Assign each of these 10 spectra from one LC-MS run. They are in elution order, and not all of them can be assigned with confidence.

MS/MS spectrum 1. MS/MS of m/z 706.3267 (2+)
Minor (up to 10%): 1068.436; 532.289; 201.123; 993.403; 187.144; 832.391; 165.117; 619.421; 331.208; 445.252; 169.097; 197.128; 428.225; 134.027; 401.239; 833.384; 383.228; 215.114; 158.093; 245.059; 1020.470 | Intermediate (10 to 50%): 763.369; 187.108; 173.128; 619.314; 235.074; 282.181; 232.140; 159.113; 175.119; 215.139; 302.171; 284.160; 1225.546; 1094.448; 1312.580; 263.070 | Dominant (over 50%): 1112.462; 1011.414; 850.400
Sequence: VSITC[+58.0055]SGSSSNVGR
Probability: 0.90
Identified fragments:
- 158.093: y1-NH3+
- 159.113: a2+
- 169.097: b2-H2O+
- 173.128: internal SI-CO
- 175.119: y1+
- 187.108: b2+
- 187.144: internal IT-CO
- 197.128: internal IT-H2O
- 201.123: internal SI
- 215.114: y2-NH3+
- 215.139: internal IT
- 232.140: y2+
- 235.074: internal TC[+58.0055]-CO
- 245.059: internal TC[+58.0055]-H2O
- 263.070: internal TC[+58.0055]
- 282.181: b3-H2O+
- 284.160: internal SIT-H2O
- 302.171: internal SIT
- 331.208: y3+
- 383.228: b4-H2O+
- 401.239: b4+
- 428.225: y4-NH3+
- 445.252: y4+
- 532.289: y5+
- 619.314: y6+
- 763.369: y8+
- 832.391: y9-H2O+
- 850.400: y9+
- 993.403: y10-H2O+
- 1011.414: y10+
- 1094.448: y11-H2O+
- 1112.462: y11+
- 1225.546: y12+
- 1312.580: y13+

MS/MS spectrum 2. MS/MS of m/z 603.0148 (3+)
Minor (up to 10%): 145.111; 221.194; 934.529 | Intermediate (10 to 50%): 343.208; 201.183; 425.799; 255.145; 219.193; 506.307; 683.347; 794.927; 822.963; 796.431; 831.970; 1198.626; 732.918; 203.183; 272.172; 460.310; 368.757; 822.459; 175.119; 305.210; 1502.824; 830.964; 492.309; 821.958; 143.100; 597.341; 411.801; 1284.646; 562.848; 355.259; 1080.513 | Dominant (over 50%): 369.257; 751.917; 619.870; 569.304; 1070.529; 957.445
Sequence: none found

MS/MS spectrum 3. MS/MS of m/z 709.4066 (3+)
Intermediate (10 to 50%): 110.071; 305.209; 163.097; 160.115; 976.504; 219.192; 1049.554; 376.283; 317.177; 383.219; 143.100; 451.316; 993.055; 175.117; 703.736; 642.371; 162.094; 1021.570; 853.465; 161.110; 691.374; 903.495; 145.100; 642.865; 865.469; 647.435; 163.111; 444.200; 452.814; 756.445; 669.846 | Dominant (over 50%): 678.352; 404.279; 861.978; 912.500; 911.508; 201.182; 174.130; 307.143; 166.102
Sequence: [iTRAQ8plex]-VPINDGNGEAILK[iTRAQ8plex]R, carrying a sodium ion in place of a proton (+21.982 Da) at an undetermined site
Probability: 0.40
Identified fragments:
- 175.117: y1+
- 376.283: a1+
- 404.279: b1+
- 452.814: y5++
- 691.374: y10-NH3++
- 703.736: prec-NH3+++
- 853.465: y13-NH3++
- 861.978: y13++
- 865.469: b5+

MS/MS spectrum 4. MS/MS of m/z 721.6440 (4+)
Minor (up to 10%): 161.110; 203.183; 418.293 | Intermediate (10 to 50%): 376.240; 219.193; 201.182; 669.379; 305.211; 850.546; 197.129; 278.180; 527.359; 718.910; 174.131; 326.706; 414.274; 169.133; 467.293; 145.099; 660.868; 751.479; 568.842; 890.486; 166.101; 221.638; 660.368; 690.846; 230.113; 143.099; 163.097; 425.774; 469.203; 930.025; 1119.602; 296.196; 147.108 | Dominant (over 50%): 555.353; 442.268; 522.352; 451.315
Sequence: [iTRAQ8plex]-HIPVVTQGSNVQSLTQD[Dehydrated]DGVAK[iTRAQ8plex]
Probability: 0.45
Competing matches: [iTRAQ8plex]-HIPVVTQGSNVQSLTQDD[Dehydrated]GVAK[iTRAQ8plex], 0.40
Identified fragments for the leading candidate:
- 169.133: internal PV-CO
- 197.129: internal PV
- 221.638: b1++
- 230.113: internal TQ
- 278.180: b2++
- 296.196: internal PVV
- 305.211: cleaved tag
- 326.706: b3++
- 376.240: b4++
- 414.274: a1+
- 425.774: b5++
- 442.268: b1+
- 451.315: y1+
- 467.293: b6-H2O++
- 522.352: y2+
- 527.359: a2+
- 555.353: b2+
- 568.842: b8++
- 660.368: y10++
- 660.868: b10-NH3++
- 669.379: b10++
- 718.910: b11++
- 751.479: b4+
- 850.546: b5+
- 890.486: y6+
- 1119.602: y8+

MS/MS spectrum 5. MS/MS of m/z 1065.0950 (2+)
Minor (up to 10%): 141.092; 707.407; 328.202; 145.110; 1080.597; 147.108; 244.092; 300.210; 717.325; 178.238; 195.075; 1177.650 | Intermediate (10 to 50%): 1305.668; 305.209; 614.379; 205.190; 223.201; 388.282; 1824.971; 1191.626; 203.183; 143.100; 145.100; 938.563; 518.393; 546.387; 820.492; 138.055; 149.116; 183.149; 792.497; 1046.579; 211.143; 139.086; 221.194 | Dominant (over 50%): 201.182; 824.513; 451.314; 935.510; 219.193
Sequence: K[+304.2054]IC[+58.0055]LDQQNPLYK[+304.2054]
Probability: 0.85
Identified fragments:
- 183.149: internal PL-CO
- 211.143: internal PL
- 244.092: internal DQ
- 305.209: cleaved tag
- 451.314: y1+
- 518.393: a2+
- 546.387: b2+
- 614.379: y2+
- 707.407: b3+
- 820.492: b4+
- 824.513: y4+
- 935.510: b5+
- 938.563: y5+
- 1177.650: y7-NH3+
- 1191.626: b7+
- 1305.668: b8+

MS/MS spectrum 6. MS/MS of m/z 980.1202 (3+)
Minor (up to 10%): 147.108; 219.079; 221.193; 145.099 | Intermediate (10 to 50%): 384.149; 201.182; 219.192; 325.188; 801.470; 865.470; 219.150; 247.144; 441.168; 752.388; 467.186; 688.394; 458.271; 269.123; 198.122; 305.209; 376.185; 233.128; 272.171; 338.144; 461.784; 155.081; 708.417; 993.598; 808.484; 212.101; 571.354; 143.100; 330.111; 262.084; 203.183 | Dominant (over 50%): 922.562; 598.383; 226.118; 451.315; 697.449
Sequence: VFEAMNSYDLGC[+58.0055]GP[+15.9949]GGGDTAPQVFK[+304.2054]
Probability: 0.55
Competing matches: VFEAM[+15.9949]NSYDLGC[+58.0055]GPGGGDTAPQVFK[+304.2054], 0.35
Identified fragments for the leading candidate:
- 198.122: internal PQ-CO
- 219.150: a2+
- 226.118: internal PQ
- 247.144: b2+
- 305.209: cleaved tag
- 325.188: internal PQV
- 376.185: b3+
- 451.315: y1+
- 461.784: y5++
- 598.383: y2+
- 697.449: y3+
- 808.484: y4-NH3+
- 922.562: y5+
- 993.598: y6+

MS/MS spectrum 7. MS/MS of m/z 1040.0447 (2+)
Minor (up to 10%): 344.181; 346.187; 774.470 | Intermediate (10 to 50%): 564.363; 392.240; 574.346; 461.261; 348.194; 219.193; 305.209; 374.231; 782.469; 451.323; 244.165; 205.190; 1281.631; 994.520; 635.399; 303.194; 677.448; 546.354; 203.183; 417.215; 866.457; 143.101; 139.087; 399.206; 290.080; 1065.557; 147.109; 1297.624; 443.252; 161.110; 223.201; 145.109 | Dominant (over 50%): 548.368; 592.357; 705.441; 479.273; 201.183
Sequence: unidentified

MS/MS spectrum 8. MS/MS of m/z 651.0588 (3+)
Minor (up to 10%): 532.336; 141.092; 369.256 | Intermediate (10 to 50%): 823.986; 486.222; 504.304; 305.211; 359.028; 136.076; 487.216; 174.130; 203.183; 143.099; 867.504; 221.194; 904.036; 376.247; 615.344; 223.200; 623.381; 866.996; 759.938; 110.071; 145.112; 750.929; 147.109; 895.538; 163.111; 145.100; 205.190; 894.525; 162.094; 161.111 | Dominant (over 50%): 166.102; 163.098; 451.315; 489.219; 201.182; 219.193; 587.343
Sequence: none found

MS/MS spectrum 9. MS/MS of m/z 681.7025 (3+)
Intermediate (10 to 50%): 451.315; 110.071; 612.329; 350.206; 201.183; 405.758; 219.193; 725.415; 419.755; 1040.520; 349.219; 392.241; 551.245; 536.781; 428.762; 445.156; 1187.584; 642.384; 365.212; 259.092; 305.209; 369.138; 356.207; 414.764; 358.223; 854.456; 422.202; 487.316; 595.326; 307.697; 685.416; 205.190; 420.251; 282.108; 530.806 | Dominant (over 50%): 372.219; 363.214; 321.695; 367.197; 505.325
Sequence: unidentified

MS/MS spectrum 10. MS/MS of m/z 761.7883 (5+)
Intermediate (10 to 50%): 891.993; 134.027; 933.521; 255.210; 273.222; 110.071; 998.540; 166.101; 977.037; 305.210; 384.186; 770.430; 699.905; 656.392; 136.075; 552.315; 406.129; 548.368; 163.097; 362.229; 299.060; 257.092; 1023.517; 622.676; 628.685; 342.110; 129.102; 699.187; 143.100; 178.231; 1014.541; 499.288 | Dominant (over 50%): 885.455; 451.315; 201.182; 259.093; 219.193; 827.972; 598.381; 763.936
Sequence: [+304.2054]-GHVLFRPTVSQQQTC[+58.0055]PTC[+58.0055]STTLLN[+0.9840]GDFK[+304.2054] via the M+1 peak
Probability: 0.90
Identified fragments:
- 110.071: H immonium
- 305.210: cleaved tag
- 362.229: b1+
- 451.315: y1+
- 499.288: b2+
- 552.315: b12+++
- 598.381: y2+
- 628.685: b14+++
- 656.392: b9++
- 699.905: b10++
- 763.936: b11++
- 770.430: y4+
- 827.972: b12++
- 885.455: y5+
- 891.993: b13++
- 933.521: b14-H2O++
- 998.540: y6+

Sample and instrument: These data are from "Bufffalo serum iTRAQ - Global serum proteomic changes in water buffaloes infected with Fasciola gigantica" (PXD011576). The sample analysed here came from Bos taurus. The study examines how infection with the liver fluke Fasciola gigantica changes the serum proteome of water buffaloes, in search of diagnostic biomarkers. Infected and mock-infected buffaloes were sampled at 3, 42 and 70 days post-infection, and pooled serum samples were compared by iTRAQ 8-plex labelling. Selected proteins were then validated by PRM. The sample: material: serum; extract: abundant protein depletion (ProteoMiner), tryptic peptides. The sample was digested using trypsin. Instrument and fragmentation method: LTQ Orbitrap, HCD.